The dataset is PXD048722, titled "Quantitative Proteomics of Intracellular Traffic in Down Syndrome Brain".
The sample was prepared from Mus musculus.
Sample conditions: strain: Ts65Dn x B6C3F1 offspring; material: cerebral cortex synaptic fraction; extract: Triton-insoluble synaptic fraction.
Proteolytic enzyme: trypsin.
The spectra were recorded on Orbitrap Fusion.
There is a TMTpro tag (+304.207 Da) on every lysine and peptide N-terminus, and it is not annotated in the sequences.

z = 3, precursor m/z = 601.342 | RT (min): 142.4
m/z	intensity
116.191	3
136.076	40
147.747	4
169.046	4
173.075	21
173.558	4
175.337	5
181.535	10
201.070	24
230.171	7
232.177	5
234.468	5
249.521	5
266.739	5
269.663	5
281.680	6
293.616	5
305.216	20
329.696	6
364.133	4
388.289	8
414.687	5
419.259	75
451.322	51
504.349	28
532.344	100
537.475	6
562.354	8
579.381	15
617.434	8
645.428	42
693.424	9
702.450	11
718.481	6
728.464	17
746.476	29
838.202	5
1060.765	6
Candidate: NLLTPCYNQK (99%)
PTMs: only the fixed ones; Molecular formula: C68[13C]14H134N16[15N]4O22S; Calculated mass: 1801.0053 Da; Explained intensity: 82%; Bonds covered: 7 of 9; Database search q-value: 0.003; Source protein: Beta-hexosaminidase subunit beta (Hexb, P20060); Residues: 283-292; Organism: Mus musculus; Order not shown by the fragments: P5-Y7
Assignments: 451.322 y_1; 579.381 y_2; 693.424 y_3; 419.259 b_1; 532.344 b_2; 645.428 b_3; 746.476 b_4; 562.354 y_2-NH3; 281.680 y_2-NH3^2; 728.464 b_4-H2O; 504.349 a_2; 617.434 a_3; 718.481 a_4; 173.075 int(PC-CO); 201.070 int(PC); 364.133 int(PCY); 136.076 imm. Y; 305.216 cleaved tag